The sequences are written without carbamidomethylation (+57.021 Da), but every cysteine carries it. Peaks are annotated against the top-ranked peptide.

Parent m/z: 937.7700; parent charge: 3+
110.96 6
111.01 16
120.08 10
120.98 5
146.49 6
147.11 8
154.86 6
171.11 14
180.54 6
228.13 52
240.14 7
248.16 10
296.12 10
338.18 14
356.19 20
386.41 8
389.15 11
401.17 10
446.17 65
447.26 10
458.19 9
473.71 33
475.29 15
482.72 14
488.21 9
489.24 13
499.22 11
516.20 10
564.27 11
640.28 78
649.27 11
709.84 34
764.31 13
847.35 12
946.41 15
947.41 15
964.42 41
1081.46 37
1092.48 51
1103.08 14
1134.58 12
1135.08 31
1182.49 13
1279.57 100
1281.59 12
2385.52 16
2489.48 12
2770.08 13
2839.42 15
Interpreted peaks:
* 120.08 = imm F
* 147.11 = y1
* 228.13 = int(VQ)
* 248.16 = y2
* 296.12 = b3-H2O
* 401.17 = b4
* 475.29 = y4
* 516.20 = int(PTSDD)
* 640.28 = y12²⁺
* 764.31 = b7
* 847.35 = b8-H2O
* 946.41 = b9-H2O
* 947.41 = b9-H2O isotope
* 964.42 = b9
* 1081.46 = y10
* 1092.48 = b10
* 1279.57 = y12
Top candidate: DPTSSFETVQIN[Deamidated]VIPTSDDSSDVQTK (tentative, 50%); alternatively DPTSSFETVQINVIPTSDDSSDVQTK with an M+1 precursor (tentative, 40%)
Organism: Homo sapiens

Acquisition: Sample: Homo sapiens. Fragmentation by HCD.